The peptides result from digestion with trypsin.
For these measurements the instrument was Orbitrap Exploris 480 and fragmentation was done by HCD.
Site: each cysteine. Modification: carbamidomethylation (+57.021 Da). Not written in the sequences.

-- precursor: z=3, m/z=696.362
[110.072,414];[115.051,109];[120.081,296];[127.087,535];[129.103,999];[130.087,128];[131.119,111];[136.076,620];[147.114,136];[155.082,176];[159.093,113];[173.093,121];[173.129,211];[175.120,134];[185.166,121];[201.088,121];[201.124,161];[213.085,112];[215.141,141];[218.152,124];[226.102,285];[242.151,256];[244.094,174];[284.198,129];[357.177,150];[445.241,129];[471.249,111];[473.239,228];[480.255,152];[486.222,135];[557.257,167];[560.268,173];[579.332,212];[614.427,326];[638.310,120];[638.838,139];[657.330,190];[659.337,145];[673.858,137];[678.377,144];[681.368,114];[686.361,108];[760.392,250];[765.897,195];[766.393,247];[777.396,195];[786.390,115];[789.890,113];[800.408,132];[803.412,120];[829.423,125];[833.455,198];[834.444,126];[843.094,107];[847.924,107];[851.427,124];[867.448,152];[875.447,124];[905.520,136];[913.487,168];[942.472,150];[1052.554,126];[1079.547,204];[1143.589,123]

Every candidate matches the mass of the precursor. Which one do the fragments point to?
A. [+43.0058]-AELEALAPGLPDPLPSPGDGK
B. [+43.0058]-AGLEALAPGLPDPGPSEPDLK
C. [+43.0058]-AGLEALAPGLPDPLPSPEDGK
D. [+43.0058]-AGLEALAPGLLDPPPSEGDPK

A
In terms of matched b and y ions, the counts are 13 for A, 2 for B, 2 for C and 2 for D.

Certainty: 90%
Fragment matches: 147.11 -> y1, 473.24 -> y5, 560.27 -> y6, 657.33 -> y7, 867.45 -> y9, 1079.55 -> y11, 673.86 -> y14(2+), 765.90 -> y16(2+), 115.05 -> b1, 244.09 -> b2, 357.18 -> b3, 486.22 -> b4, 557.26 -> b5, 129.10 -> y1-18, 130.09 -> y1-17, 913.49 -> y19-18(2+), 766.39 -> y16(2+) M+1